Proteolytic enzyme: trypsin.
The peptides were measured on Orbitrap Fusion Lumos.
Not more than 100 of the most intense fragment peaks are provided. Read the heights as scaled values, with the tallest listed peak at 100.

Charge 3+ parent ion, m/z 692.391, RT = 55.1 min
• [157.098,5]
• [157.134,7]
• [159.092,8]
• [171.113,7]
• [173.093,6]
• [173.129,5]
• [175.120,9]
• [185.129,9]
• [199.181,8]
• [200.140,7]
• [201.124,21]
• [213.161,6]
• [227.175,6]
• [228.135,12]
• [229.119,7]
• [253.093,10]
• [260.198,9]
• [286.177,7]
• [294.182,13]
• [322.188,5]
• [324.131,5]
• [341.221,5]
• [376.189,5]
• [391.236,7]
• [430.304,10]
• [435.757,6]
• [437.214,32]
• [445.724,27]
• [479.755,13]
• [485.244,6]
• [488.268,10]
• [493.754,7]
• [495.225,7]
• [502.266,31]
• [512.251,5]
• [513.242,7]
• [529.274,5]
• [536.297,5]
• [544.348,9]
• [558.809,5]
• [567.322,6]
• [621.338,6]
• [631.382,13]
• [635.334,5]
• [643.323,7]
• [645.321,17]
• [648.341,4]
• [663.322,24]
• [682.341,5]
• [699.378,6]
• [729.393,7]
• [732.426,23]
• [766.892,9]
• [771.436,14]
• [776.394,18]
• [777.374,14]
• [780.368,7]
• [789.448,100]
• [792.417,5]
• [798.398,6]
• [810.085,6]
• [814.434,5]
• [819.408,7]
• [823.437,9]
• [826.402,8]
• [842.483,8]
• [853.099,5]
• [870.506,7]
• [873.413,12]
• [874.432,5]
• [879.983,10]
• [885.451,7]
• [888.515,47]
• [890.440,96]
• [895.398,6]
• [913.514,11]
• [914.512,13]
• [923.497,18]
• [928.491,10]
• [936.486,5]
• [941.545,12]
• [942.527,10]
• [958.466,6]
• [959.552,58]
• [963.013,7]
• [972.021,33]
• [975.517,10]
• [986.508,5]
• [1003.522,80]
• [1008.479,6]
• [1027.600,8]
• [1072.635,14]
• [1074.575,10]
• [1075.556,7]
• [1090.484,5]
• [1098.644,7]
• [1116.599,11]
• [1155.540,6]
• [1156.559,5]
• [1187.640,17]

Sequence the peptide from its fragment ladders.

At charge 3+, a precursor m/z of 692.391 gives a neutral mass of 2074.151 Da.

The y series is read from the C-terminus and starts from water plus a proton (19.018):
y2 260.198: +241.180 = tentatively K + L/I, order unknown
y4 430.304: +170.106 = tentatively A + V, or G + L/I, order unknown
y5 544.348: +114.044 = N
y6 631.382: +87.034 = S
y7 732.426: +101.044 = T
y8 789.448: +57.022 = G
y9 888.515: +99.067 = V
y10 959.552: +71.037 = A
y11 1072.635: +113.083 = L/I
Final y -> MH+: 1002.52 = residues not identified by this step

The b series is read from the N-terminus and starts from a proton (1.007):
b2 185.129: +184.122 = tentatively A + L/I, order unknown
b3 322.188: +137.059 = H
b4 437.214: +115.026 = D
b6 663.322: +226.108 = tentatively E + P, order unknown
b7 776.394: +113.072 = L/I
b8 890.440: +114.046 = N
b9 1003.522: +113.082 = L/I
b10 1116.599: +113.077 = L/I
b11 1187.640: +71.041 = A

Together the steps give <184.122>HD<226.108>LNLLAVGTSN<170.106><241.180>, with each open stretch written as its mass. L = Leu or Ile.

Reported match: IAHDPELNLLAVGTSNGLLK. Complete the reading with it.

IA weighs 184.121, for the gap of 184.122.
PE weighs 226.095, for the gap of 226.108.
GL weighs 170.106, for the gap of 170.106.
LK weighs 241.179, for the gap of 241.180.
Peptide mass: 2074.142 Da (calculated).

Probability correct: 99%
Explained peaks: int. VG (157.10) | a2 (157.13) | int. AV (171.11) | b2 (185.13) | int. LL-28 (199.18) | int. LN-28 (200.14) | int. LL (227.18) | int. LN (228.14) | int. HD (253.09) | y2 (260.20) | b3 (322.19) | int. AHD (324.13) | int. LNL (341.22) | y4 (430.30) | y9-18^2+ (435.76) | b4 (437.21) | b8^2+ (445.72) | b9-17^2+ (493.75) | b9^2+ (502.27) | y5 (544.35) | b10^2+ (558.81) | y6 (631.38) | b6 (663.32) | y7 (732.43) | b7 (776.39) | y8 (789.45) | b16-18^2+ (814.43) | b16^2+ (823.44) | y9-18 (870.51) | b8-17 (873.41) | y9 (888.52) | b8 (890.44) | y10-18 (941.55) | y10-17 (942.53) | y10 (959.55) | b9-17 (986.51) | b9 (1003.52) | y11 (1072.64) | b10 (1116.60) | b11 (1187.64)